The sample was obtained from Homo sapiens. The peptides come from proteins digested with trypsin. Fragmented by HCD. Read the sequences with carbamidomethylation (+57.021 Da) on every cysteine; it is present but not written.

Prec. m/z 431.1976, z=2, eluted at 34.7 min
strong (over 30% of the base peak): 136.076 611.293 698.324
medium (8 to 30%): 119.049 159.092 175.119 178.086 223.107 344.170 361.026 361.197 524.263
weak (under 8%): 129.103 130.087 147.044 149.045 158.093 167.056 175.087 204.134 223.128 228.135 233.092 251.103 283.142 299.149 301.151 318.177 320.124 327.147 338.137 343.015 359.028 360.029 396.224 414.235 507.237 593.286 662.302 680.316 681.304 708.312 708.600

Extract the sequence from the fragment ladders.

Precursor m/z 431.1976 at 2+ works out to 860.381 Da neutral mass.

We read the y series from the C-terminus, starting from water plus a proton (19.018):
y1 175.119: +156.101 = R
y2 361.197: +186.078 = W
y3 524.263: +163.066 = Y
y4 611.293: +87.030 = S
y5 698.324: +87.031 = S
From the end of the y ladder to the whole peptide (MH+): 163.06 = Y

b ladder, starting at 1.007 for a proton, read from the N-terminus:
b2 251.103: +250.096 = tentatively S + Y, order unknown
b3 338.137: +87.034 = S
How far from the last b ion to MH+ minus water? 505.24 = an unresolved gap

Assigned peptide YSSYWR, theoretical mass 860.382 Da.

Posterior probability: 99%
Annotation:
* 136.076 = Y immonium
* 158.093 = y1-NH3
* 159.092 = W immonium
* 175.119 = y1
* 223.107 = a2
* 233.092 = b2-H2O
* 251.103 = b2
* 320.124 = b3-H2O
* 338.137 = b3
* 344.170 = y2-NH3
* 361.197 = y2
* 507.237 = y3-NH3
* 524.263 = y3
* 593.286 = y4-H2O
* 611.293 = y4
* 680.316 = y5-H2O
* 681.304 = y5-NH3
* 698.324 = y5